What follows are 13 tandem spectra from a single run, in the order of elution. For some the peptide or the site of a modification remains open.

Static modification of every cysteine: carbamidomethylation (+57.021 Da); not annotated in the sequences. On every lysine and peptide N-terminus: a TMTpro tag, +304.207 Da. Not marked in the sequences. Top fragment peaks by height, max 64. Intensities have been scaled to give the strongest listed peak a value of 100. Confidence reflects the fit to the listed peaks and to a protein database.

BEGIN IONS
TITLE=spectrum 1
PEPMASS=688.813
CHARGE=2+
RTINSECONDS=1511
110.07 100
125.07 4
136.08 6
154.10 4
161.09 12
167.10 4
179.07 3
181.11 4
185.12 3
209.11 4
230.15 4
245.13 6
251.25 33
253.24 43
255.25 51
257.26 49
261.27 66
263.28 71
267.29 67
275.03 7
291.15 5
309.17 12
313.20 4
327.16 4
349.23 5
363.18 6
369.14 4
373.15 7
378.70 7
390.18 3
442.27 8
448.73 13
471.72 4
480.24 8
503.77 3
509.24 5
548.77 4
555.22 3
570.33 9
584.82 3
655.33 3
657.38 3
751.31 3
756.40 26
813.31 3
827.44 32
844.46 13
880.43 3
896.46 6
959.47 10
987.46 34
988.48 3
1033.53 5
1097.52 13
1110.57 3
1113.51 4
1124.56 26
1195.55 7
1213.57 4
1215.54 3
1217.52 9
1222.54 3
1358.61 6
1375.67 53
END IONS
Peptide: HQADACHAY
Probability: 0.90
Theoretical neutral mass: 1375.6264 Da | Share of listed intensity explained: 26% | Source protein: Legumain (Lgmn, G3I1H5)
Matched peaks:
imm(H): 110.07
internal ACH: 369.14
b4^2: 378.70
y3: 390.18
b1: 442.27
b2: 570.33
b4: 756.40
b5: 827.44
a6: 959.47
b6: 987.46
b8: 1195.55

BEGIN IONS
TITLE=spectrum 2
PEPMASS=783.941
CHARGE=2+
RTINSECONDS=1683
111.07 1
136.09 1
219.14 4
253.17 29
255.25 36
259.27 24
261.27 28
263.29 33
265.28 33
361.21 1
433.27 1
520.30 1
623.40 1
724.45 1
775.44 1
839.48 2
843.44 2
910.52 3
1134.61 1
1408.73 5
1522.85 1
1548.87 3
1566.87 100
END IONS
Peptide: QSHADTATK
Probability: 0.90
Theoretical neutral mass: 1565.8659 Da | Share of listed intensity explained: 36%
Matched peaks:
b1: 433.27
b2: 520.30
y3: 623.40
y4: 724.45
prec-17^2: 775.44
y5: 839.48
b5: 843.44
y6: 910.52
y8: 1134.61
prec: 1566.87

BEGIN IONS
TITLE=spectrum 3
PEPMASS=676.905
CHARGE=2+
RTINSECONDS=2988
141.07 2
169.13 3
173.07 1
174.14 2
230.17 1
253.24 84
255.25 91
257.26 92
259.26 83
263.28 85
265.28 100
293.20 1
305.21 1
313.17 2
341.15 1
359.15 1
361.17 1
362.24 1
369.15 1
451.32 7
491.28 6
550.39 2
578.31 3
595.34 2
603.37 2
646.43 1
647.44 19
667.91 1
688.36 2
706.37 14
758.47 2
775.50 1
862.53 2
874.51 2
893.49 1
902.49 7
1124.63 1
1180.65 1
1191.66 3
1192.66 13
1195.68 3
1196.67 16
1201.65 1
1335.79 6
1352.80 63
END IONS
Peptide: GESQPVK
Probability: 0.90
Theoretical neutral mass: 1351.7957 Da | Share of listed intensity explained: 18%
Matched peaks:
tag ion: 305.21
b1: 362.24
y1: 451.32
b2: 491.28
y2: 550.39
b3: 578.31
y3: 647.44
b4-18: 688.36
b4: 706.37
y4-17: 758.47
y4: 775.50
y5: 862.53
b6: 902.49
prec: 1352.80

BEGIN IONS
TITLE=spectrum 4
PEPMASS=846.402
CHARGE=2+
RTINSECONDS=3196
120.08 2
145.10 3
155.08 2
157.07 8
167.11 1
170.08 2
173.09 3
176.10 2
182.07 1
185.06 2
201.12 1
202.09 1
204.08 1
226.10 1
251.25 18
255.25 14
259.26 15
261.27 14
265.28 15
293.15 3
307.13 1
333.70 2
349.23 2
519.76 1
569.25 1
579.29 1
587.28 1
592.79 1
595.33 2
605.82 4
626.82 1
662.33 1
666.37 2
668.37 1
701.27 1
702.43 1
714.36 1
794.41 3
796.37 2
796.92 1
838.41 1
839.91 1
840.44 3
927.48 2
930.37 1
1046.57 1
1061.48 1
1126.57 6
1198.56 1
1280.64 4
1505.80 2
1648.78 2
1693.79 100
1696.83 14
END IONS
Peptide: TLM(+15.99)SSSQATASSSN
Probability: 0.70
Other candidates: none of these, 0.30
Matched peaks:
y2-18: 202.09
y3: 307.13
b3: 666.37
b5: 840.44
b6: 927.48
b8: 1126.57
b10-18: 1280.64

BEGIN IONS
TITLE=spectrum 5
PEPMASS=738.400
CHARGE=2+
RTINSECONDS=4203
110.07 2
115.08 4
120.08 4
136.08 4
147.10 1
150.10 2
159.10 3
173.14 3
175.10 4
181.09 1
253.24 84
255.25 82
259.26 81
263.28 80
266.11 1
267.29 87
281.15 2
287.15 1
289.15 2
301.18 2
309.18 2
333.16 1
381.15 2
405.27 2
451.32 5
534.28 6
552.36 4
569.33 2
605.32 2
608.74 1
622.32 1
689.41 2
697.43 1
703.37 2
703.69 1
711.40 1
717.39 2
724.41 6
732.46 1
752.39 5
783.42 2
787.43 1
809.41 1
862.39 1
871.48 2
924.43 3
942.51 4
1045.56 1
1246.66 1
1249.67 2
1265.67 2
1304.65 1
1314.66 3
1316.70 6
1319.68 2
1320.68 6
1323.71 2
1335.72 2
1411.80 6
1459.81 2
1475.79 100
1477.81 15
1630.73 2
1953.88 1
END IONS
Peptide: NDAFGDTK
Probability: 0.85
Other candidates: none of these, 0.15
Theoretical neutral mass: 1474.7913 Da | Share of listed intensity explained: 21%
Matched peaks:
y1: 451.32
b2: 534.28
y2: 552.36
b3: 605.32
y4: 724.41
b4: 752.39
b5: 809.41
y5: 871.48
b6: 924.43
y6: 942.51
prec: 1475.79

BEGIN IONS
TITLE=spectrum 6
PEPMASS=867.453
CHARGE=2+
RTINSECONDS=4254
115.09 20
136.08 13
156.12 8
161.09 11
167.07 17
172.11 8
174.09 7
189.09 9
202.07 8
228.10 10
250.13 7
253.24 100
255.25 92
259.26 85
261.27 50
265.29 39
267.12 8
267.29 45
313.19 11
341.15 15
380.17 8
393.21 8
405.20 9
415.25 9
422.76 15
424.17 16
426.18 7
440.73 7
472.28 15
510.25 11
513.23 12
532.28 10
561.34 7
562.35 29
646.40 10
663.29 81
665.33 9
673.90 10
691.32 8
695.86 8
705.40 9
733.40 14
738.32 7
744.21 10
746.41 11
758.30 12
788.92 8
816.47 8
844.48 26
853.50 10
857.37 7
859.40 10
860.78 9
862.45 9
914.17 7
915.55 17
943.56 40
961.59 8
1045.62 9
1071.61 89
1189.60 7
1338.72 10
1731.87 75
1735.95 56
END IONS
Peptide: ASVGPQVQPSTSSAN
Probability: 0.60
Other candidates: none of these, 0.40
Matched peaks:
b3: 562.35
y7: 663.29
b6: 844.48
a7: 915.55
b7: 943.56
b8: 1071.61
b11-18: 1338.72

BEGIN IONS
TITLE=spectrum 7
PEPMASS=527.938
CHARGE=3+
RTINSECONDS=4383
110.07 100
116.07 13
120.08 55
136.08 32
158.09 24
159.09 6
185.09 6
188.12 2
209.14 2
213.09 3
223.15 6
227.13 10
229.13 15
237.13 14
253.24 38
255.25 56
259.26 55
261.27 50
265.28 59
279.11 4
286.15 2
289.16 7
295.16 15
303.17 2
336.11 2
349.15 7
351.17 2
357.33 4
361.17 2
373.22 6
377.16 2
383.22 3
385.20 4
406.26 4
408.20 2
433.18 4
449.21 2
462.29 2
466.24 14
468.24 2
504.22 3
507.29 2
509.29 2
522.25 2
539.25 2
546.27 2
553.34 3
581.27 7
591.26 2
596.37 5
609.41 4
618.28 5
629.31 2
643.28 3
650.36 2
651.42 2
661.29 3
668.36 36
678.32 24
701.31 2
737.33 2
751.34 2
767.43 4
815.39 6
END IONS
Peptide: FTDVHPDYGAR
Probability: 0.99
Theoretical neutral mass: 1580.7908 Da | Share of listed intensity explained: 47% | Source protein: Catalase (Cat, G3GYY6)
Matched peaks:
imm(H): 110.07
imm(F): 120.08
imm(Y): 136.08
y1-17: 158.09
internal PD-28: 185.09
internal VH-28: 209.14
internal PD: 213.09
y2-17: 229.13
internal VH: 237.13
y3-17: 286.15
y3: 303.17
y7^2: 408.20
y4-17: 449.21
y4: 466.24
b2: 553.34
y5: 581.27
b3-18: 650.36
y6-17: 661.29
b3: 668.36
y6: 678.32
b4: 767.43
y7: 815.39

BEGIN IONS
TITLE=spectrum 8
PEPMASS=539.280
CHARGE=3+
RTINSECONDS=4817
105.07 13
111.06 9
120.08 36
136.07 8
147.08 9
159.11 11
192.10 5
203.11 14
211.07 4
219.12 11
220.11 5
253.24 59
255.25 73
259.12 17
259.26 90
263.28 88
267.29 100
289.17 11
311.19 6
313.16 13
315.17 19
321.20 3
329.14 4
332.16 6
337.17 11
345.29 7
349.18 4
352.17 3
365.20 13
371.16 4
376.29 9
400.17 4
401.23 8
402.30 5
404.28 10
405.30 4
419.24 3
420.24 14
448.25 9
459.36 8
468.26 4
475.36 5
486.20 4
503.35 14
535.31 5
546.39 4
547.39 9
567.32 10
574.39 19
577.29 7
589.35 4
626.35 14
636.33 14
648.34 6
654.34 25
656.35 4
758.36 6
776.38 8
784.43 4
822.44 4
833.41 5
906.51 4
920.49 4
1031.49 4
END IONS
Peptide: DFSVSQAEVSSR
Probability: 0.90
Theoretical neutral mass: 1614.8174 Da | Share of listed intensity explained: 17%
Matched peaks:
imm(F): 120.08
y3-17: 332.16
y3: 349.18
b1: 420.24
y4: 448.25
b2: 567.32
y5: 577.29
a3: 626.35
b3-18: 636.33
y6: 648.34
b3: 654.34
y7: 776.38
b5-18: 822.44

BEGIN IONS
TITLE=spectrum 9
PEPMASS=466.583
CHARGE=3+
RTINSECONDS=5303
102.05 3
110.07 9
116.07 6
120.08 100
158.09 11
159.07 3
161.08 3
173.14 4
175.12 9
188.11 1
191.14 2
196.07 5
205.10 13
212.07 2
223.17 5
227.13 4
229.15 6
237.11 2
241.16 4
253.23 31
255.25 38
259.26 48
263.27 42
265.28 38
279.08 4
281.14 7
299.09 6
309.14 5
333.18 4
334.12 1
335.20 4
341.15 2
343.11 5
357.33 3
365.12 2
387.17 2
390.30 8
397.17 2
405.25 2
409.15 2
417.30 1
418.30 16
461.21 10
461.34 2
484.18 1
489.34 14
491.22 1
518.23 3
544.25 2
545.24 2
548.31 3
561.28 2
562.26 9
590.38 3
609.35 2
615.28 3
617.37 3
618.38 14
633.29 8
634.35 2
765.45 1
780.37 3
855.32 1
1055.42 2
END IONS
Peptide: LAEFATGNDR
Probability: 0.99
Theoretical neutral mass: 1396.7271 Da | Share of listed intensity explained: 37%
Matched peaks:
imm(F): 120.08
y1: 175.12
y3-17: 387.17
a1: 390.30
b1: 418.30
y4: 461.21
a2: 461.34
b2: 489.34
y5-18: 544.25
y5-17: 545.24
y5: 562.26
a3: 590.38
y6-18: 615.28
b3: 618.38
y6: 633.29
b4: 765.45
y7: 780.37

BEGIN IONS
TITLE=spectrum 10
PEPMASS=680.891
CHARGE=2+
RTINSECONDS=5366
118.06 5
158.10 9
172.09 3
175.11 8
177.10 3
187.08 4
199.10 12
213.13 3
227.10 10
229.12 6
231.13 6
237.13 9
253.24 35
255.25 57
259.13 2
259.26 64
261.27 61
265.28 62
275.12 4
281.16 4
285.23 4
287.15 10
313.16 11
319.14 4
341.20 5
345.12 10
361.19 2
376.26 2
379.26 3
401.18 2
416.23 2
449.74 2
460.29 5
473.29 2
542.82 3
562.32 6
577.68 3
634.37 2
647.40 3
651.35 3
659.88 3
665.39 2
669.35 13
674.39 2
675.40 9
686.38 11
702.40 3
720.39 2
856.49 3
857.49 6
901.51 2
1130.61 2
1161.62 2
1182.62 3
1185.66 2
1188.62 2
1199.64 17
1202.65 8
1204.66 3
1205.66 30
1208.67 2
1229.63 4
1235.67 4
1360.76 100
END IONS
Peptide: AEGIPEALTR
Probability: 0.40
Other candidates: none of these, 0.60
Matched peaks:
b1: 376.26
y4: 460.29
b3: 562.32
y6-17: 669.35
b4: 675.40
y6: 686.38
y8: 856.49
b6: 901.51

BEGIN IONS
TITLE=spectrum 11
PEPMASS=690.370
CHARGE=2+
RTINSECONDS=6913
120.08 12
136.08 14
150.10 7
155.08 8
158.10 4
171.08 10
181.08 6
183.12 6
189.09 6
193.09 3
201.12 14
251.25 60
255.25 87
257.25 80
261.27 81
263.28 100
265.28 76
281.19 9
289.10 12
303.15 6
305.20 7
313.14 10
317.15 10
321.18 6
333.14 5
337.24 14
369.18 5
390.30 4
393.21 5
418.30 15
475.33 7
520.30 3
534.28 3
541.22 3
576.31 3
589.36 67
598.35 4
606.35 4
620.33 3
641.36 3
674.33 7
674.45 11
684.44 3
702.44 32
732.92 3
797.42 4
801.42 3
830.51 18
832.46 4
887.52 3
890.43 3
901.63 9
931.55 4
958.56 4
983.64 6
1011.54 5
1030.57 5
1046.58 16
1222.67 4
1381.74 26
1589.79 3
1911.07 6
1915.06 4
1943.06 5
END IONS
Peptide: IGNLQTDLSD
Probability: 0.99
Theoretical neutral mass: 1378.7265 Da | Share of listed intensity explained: 18%
Matched peaks:
a1: 390.30
b1: 418.30
b2: 475.33
b3: 589.36
a4: 674.45
b4-18: 684.44
b4: 702.44
b5: 830.51
b6: 931.55
b7: 1046.58

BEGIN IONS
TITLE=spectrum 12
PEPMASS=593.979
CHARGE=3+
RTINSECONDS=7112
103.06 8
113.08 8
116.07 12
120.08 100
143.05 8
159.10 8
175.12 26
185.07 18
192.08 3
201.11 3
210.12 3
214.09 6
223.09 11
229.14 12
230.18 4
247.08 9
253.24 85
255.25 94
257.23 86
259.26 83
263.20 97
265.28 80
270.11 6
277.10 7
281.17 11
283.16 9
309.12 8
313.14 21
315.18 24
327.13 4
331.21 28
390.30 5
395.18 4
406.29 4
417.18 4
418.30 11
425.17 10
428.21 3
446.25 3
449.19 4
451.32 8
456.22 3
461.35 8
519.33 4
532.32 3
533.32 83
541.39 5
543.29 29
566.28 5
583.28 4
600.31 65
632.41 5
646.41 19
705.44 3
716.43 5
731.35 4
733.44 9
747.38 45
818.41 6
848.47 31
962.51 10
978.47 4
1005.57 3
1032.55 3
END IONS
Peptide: LDLSDNAFGPDGVR
Probability: 0.99
Theoretical neutral mass: 1778.9124 Da | Share of listed intensity explained: 38%
Matched peaks:
imm(F): 120.08
y1: 175.12
internal GPD: 270.11
internal GPDG: 327.13
y3: 331.21
a1: 390.30
internal FGPD: 417.18
b1: 418.30
b2: 533.32
y5: 543.29
y6-17: 583.28
y6: 600.31
b3: 646.41
a4: 705.44
b4: 733.44
y7: 747.38
y8: 818.41
b5: 848.47
b6: 962.51

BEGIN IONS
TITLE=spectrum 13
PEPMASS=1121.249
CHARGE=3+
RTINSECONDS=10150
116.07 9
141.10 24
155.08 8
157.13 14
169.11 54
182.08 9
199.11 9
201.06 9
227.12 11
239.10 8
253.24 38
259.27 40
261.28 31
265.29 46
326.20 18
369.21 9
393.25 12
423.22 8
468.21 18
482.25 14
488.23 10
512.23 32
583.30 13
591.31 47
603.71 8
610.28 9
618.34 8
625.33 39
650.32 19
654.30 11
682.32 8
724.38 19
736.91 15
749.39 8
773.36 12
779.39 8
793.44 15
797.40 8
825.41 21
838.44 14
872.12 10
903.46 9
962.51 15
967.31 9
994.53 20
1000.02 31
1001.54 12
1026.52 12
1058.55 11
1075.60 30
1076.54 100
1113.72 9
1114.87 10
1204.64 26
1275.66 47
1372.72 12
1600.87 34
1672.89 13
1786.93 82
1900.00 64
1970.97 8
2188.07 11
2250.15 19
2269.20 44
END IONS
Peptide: CGQQLAIEAPVEADLVSTVPESATPAALGY
Probability: 0.90
Theoretical neutral mass: 3360.7084 Da | Share of listed intensity explained: 45% | Source protein: Amidophosphoribosyltransferase (Ppat, A0A061IN58)
Matched peaks:
y1: 182.08
y2: 239.10
y4: 423.22
y6: 591.31
internal PVEADL: 625.33
b3: 650.32
b6: 962.51
b7-17: 1058.55
b7: 1075.60
y11: 1076.54
b8: 1204.64
b9: 1275.66
b10: 1372.72
b12: 1600.87
y17-18: 1672.89
b14: 1786.93
b15: 1900.00
b19-17: 2269.20

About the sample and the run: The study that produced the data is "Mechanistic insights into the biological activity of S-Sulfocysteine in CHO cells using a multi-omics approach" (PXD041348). Species of origin: Cricetulus griseus. Sample details: run type: fraction series; strain: CHO-K1 GS; material: cells; extract: tryptic peptides, high pH reversed-phase fraction; fraction: fraction 2. Proteins were subjected to digestion with trypsin. Instrument | timsTOF Pro.